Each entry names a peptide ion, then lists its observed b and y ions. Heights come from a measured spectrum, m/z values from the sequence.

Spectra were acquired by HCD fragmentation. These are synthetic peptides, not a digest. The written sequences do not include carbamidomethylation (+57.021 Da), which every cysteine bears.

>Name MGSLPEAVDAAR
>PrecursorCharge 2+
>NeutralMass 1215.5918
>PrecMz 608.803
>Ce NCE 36
175.12 (rel. 7) "y1"
189.07 (rel. 13) "b2"
246.16 (rel. 2) "y2"
276.10 (rel. 35) "b3"
317.19 (rel. 21) "y3"
389.19 (rel. 1) "b4"
414.71 (rel. 13) "y8 2+"
432.22 (rel. 6) "y4"
471.26 (rel. 1) "y9 2+"
486.24 (rel. 1) "b5"
531.29 (rel. 5) "y5"
602.33 (rel. 23) "y6"
731.37 (rel. 14) "y7"
828.42 (rel. 100) "y8"
941.51 (rel. 3) "y9"
1028.54 (rel. 2) "y10"
1085.56 (rel. 5) "y11"

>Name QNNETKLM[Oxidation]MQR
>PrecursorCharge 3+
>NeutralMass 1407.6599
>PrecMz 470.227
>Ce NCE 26
175.12 (rel. 21) "y1"
303.18 (rel. 9) "y2"
347.67 (rel. 15) "y5 2+"
411.72 (rel. 30) "y6 2+"
434.22 (rel. 48) "y3"
462.24 (rel. 100) "y7 2+"
526.77 (rel. 25) "y8 2+"
581.25 (rel. 29) "y4"
583.79 (rel. 87) "y9 2+"
640.81 (rel. 42) "y10 2+"
694.34 (rel. 26) "y5"

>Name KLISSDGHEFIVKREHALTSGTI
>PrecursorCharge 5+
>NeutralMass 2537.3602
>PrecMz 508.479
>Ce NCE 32
132.10 (rel. 100) "y1"
233.15 (rel. 8) "y2"
242.19 (rel. 14) "b2"
290.17 (rel. 2) "y3"
355.27 (rel. 10) "b3"
419.72 (rel. 7) "b8 2+"
484.25 (rel. 15) "b9 2+"
542.79 (rel. 2) "y10 2+"
557.78 (rel. 8) "b10 2+"
614.32 (rel. 4) "b11 2+"
626.34 (rel. 8) "b16 3+"
644.36 (rel. 13) "b6"
650.02 (rel. 11) "b17 3+"
670.68 (rel. 2) "y18 3+"
687.71 (rel. 9) "b18 3+"
701.38 (rel. 4) "b7"
721.40 (rel. 9) "b19 3+"
750.41 (rel. 4) "b20 3+"
769.41 (rel. 11) "b21 3+"
967.48 (rel. 6) "b9"
1005.52 (rel. 3) "y18 2+"

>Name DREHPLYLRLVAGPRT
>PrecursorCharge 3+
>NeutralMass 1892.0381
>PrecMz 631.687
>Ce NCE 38
120.07 (rel. 15) "y1"
269.62 (rel. 8) "b4 2+"
272.14 (rel. 20) "b2"
318.15 (rel. 20) "b5 2+"
373.22 (rel. 3) "y3"
374.69 (rel. 36) "b6 2+"
401.18 (rel. 19) "b3"
430.24 (rel. 21) "y4"
435.27 (rel. 3) "y8 2+"
456.22 (rel. 24) "b7 2+"
491.81 (rel. 6) "y9 2+"
501.28 (rel. 41) "y5"
512.76 (rel. 6) "b8 2+"
538.24 (rel. 86) "b4"
573.34 (rel. 12) "y10 2+"
590.81 (rel. 29) "b9 2+"
600.35 (rel. 37) "y6"
629.89 (rel. 6) "y11 2+"
635.29 (rel. 2) "b5"
647.36 (rel. 5) "b10 2+"
678.41 (rel. 100) "y12 2+"
713.43 (rel. 38) "y7"
732.41 (rel. 10) "b12 2+"
746.94 (rel. 38) "y13 2+"
748.37 (rel. 13) "b6"
760.92 (rel. 52) "b13 2+"
809.45 (rel. 8) "b14 2+"
811.46 (rel. 20) "y14 2+"
911.44 (rel. 7) "b7"
1024.52 (rel. 3) "b8"

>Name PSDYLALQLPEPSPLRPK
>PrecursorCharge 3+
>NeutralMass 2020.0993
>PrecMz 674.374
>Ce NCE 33
147.11 (rel. 2) "y1"
185.09 (rel. 15) "b2"
244.17 (rel. 5) "y2"
300.12 (rel. 21) "b3"
305.71 (rel. 14) "y5 2+"
397.75 (rel. 44) "y7 2+"
400.27 (rel. 2) "y3"
462.27 (rel. 2) "y8 2+"
463.18 (rel. 13) "b4"
510.80 (rel. 23) "y9 2+"
513.35 (rel. 1) "y4"
567.34 (rel. 8) "y10 2+"
576.27 (rel. 22) "b5"
610.40 (rel. 28) "y5"
631.37 (rel. 1) "y11 2+"
647.30 (rel. 64) "b6"
687.91 (rel. 2) "y12 2+"
697.44 (rel. 11) "y6"
723.43 (rel. 2) "y13 2+"
760.39 (rel. 24) "b7"
779.97 (rel. 1) "y14 2+"
794.49 (rel. 100) "y7"
888.45 (rel. 30) "b8"
919.01 (rel. 1) "y16 2+"
923.53 (rel. 10) "y8"
962.53 (rel. 4) "y17 2+"
1001.53 (rel. 8) "b9"
1020.58 (rel. 94) "y9"
1133.67 (rel. 7) "y10"
1227.63 (rel. 1) "b11"
1261.73 (rel. 2) "y11"
1374.81 (rel. 1) "y12"

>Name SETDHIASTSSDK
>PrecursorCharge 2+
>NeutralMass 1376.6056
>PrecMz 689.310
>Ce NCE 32
147.11 (rel. 28) "y1"
217.08 (rel. 42) "b2"
262.14 (rel. 24) "y2"
318.13 (rel. 6) "b3"
349.17 (rel. 19) "y3"
433.16 (rel. 4) "b4"
436.20 (rel. 17) "y4"
473.24 (rel. 43) "y9 2+"
530.75 (rel. 15) "y10 2+"
537.25 (rel. 12) "y5"
570.22 (rel. 57) "b5"
581.27 (rel. 45) "y11 2+"
624.28 (rel. 32) "y6"
645.79 (rel. 8) "y12 2+"
683.30 (rel. 44) "b6"
695.32 (rel. 100) "y7"
754.34 (rel. 21) "b7"
808.40 (rel. 47) "y8"
841.37 (rel. 7) "b8"
942.42 (rel. 3) "b9"
945.46 (rel. 21) "y9"
1029.45 (rel. 1) "b10"
1060.49 (rel. 10) "y10"
1116.48 (rel. 2) "b11"
1161.54 (rel. 14) "y11"
1231.51 (rel. 14) "b12"

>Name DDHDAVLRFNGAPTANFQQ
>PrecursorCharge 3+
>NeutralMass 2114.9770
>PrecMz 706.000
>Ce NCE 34
147.08 (rel. 68) "y1"
275.14 (rel. 13) "y2"
368.12 (rel. 25) "b3"
461.72 (rel. 3) "b8 2+"
483.15 (rel. 35) "b4"
535.26 (rel. 3) "b9 2+"
554.18 (rel. 26) "b5"
592.28 (rel. 6) "b10 2+"
620.79 (rel. 46) "b11 2+"
653.25 (rel. 20) "b6"
656.31 (rel. 100) "b12 2+"
704.83 (rel. 10) "b13 2+"
732.37 (rel. 3) "y13 2+"
755.36 (rel. 33) "b14 2+"
766.34 (rel. 6) "b7"
790.88 (rel. 22) "b15 2+"
847.90 (rel. 28) "b16 2+"
921.43 (rel. 4) "b17 2+"
922.44 (rel. 8) "b8"
1069.51 (rel. 6) "b9"
1183.55 (rel. 7) "b10"
1240.57 (rel. 5) "b11"
1311.61 (rel. 58) "b12"
1694.79 (rel. 2) "b16"

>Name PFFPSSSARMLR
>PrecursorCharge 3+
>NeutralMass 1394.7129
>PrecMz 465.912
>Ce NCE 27
175.12 (rel. 6) "y1"
245.13 (rel. 23) "b2"
392.20 (rel. 4) "b3"
454.24 (rel. 4) "y8 2+"
489.25 (rel. 1) "b9 2+"
489.25 (rel. 1) "b4"
502.77 (rel. 84) "y9 2+"
576.30 (rel. 100) "y10 2+"
649.84 (rel. 64) "y11 2+"

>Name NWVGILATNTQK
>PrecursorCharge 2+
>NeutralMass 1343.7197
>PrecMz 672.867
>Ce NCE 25
147.11 (rel. 3) "y1"
275.17 (rel. 2) "y2"
301.13 (rel. 97) "b2"
376.22 (rel. 3) "y3"
400.20 (rel. 63) "b3"
444.76 (rel. 1) "y8 2+"
457.22 (rel. 18) "b4"
473.27 (rel. 1) "y9 2+"
490.26 (rel. 7) "y4"
522.81 (rel. 2) "y10 2+"
570.30 (rel. 12) "b5"
591.31 (rel. 17) "y5"
615.85 (rel. 2) "y11 2+"
662.35 (rel. 34) "y6"
683.39 (rel. 4) "b6"
754.42 (rel. 2) "b7"
775.43 (rel. 45) "y7"
855.47 (rel. 1) "b8"
888.51 (rel. 11) "y8"
945.54 (rel. 100) "y9"
969.52 (rel. 1) "b9"
1044.60 (rel. 63) "y10"
1070.56 (rel. 1) "b10"
1198.62 (rel. 1) "b11"

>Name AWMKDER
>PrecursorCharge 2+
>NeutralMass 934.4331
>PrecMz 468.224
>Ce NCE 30
175.12 (rel. 16) "y1"
258.12 (rel. 45) "b2"
304.16 (rel. 57) "y2"
339.67 (rel. 15) "y5 2+"
419.19 (rel. 10) "y3"
432.71 (rel. 23) "y6 2+"
547.28 (rel. 33) "y4"
632.29 (rel. 11) "b5"
678.32 (rel. 100) "y5"
864.40 (rel. 3) "y6"

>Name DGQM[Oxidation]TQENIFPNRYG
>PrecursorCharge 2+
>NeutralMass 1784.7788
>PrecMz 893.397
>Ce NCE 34
173.06 (rel. 3) "b2"
239.10 (rel. 1) "y2"
301.11 (rel. 14) "b3"
395.20 (rel. 5) "y3"
448.15 (rel. 9) "b4"
509.25 (rel. 5) "y4"
549.20 (rel. 2) "b5"
606.30 (rel. 100) "y5"
677.26 (rel. 2) "b6"
753.37 (rel. 49) "y6"
806.30 (rel. 2) "b7"
866.45 (rel. 9) "y7"
980.49 (rel. 15) "y8"
1033.43 (rel. 3) "b9"
1109.54 (rel. 13) "y9"
1237.60 (rel. 8) "y10"
1338.64 (rel. 8) "y11"

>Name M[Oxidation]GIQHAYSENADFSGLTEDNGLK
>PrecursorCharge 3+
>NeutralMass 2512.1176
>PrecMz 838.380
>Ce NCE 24
147.11 (rel. 6) "y1"
317.22 (rel. 3) "y3"
318.15 (rel. 7) "b3"
431.26 (rel. 9) "y4"
452.70 (rel. 2) "b8 2+"
517.26 (rel. 2) "y10 2+"
546.29 (rel. 13) "y5"
574.25 (rel. 41) "b10 2+"
583.27 (rel. 5) "b5"
590.80 (rel. 6) "y11 2+"
609.76 (rel. 33) "b11 2+"
648.31 (rel. 2) "y12 2+"
654.30 (rel. 8) "b6"
667.28 (rel. 99) "b12 2+"
675.33 (rel. 32) "y6"
740.81 (rel. 22) "b13 2+"
776.38 (rel. 94) "y7"
784.33 (rel. 19) "b14 2+"
812.84 (rel. 10) "b15 2+"
817.37 (rel. 22) "b7"
869.38 (rel. 3) "b16 2+"
889.46 (rel. 24) "y8"
904.40 (rel. 9) "b8"
919.90 (rel. 3) "b17 2+"
946.48 (rel. 83) "y9"
1033.52 (rel. 100) "y10"
1147.48 (rel. 10) "b10"
1180.58 (rel. 31) "y11"
1218.52 (rel. 13) "b11"
1295.61 (rel. 26) "y12"
1333.55 (rel. 25) "b12"
1366.65 (rel. 7) "y13"

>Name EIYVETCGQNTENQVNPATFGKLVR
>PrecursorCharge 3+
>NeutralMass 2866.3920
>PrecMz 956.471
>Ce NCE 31
175.12 (rel. 36) "y1"
243.13 (rel. 91) "b2"
274.19 (rel. 10) "y2"
387.27 (rel. 22) "y3"
406.20 (rel. 55) "b3"
494.80 (rel. 25) "y9 2+"
505.27 (rel. 15) "b4"
515.37 (rel. 8) "y4"
551.82 (rel. 12) "y10 2+"
572.39 (rel. 28) "y5"
601.36 (rel. 5) "y11 2+"
634.31 (rel. 5) "b5"
719.46 (rel. 23) "y6"
722.41 (rel. 7) "y13 2+"
820.50 (rel. 30) "y7"
837.45 (rel. 6) "y15 2+"
891.54 (rel. 10) "y8"
894.47 (rel. 13) "y16 2+"
987.01 (rel. 13) "y18 2+"
988.59 (rel. 100) "y9"
1067.03 (rel. 16) "y19 2+"
1102.64 (rel. 74) "y10"
1117.55 (rel. 27) "y20 2+"
1182.07 (rel. 16) "y21 2+"
1201.71 (rel. 20) "y11"
1231.61 (rel. 11) "y22 2+"
1313.14 (rel. 9) "y23 2+"
1329.76 (rel. 9) "y12"
1443.81 (rel. 17) "y13"
1572.85 (rel. 6) "y14"
1673.90 (rel. 6) "y15"

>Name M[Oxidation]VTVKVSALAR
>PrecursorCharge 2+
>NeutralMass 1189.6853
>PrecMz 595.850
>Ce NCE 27
175.12 (rel. 28) "y1"
247.11 (rel. 56) "b2"
348.16 (rel. 34) "b3"
372.74 (rel. 10) "y7 2+"
422.27 (rel. 10) "y8 2+"
430.28 (rel. 9) "y4"
447.23 (rel. 17) "b4"
472.80 (rel. 73) "y9 2+"
517.31 (rel. 63) "y5"
522.33 (rel. 9) "y10 2+"
616.38 (rel. 80) "y6"
674.39 (rel. 19) "b6"
744.47 (rel. 100) "y7"
843.54 (rel. 55) "y8"
944.59 (rel. 90) "y9"